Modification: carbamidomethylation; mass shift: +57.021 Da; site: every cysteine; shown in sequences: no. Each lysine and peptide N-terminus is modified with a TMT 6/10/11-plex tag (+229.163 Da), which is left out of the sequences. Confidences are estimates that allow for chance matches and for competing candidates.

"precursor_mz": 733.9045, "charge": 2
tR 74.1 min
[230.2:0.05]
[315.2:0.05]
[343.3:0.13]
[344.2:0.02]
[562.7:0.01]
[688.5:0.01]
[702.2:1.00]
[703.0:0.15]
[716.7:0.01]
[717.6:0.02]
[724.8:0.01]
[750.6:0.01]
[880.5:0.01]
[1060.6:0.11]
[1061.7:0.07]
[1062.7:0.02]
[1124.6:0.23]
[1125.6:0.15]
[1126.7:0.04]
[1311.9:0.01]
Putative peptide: IPFYGPM[Oxidation]AAVR - 90%
Modifications: oxidation on M7 | Calculated monoisotopic mass: 1465.7954 Da | Bond coverage: 3 of 10 | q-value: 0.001 | Observed mass: 1465.794 Da
Labelled peaks:
ion	m/z
y10	1124.6
y10 13C	1125.6
b1	343.3
a1	315.2
b4	750.6
y8	880.5

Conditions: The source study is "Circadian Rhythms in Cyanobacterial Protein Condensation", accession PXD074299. The origin of the sample is Synechococcus elongatus PCC 7942 = FACHB-805. Pellet and supernatant proteins chloroform-methanol extracted, trypsin digested, TMT labelled and fractionated; nano C18 Reprosil column, 180 min ACN gradient, Orbitrap Fusion Lumos DDA top20 HCD. Sample conditions: strain: PCC 7942; time: dusk; extract: soluble supernatant fraction. The digest was prepared with trypsin. Instrument = Orbitrap Fusion Lumos; fragmentation = CID. The fragment scans are low resolution (about ±0.5 m/z).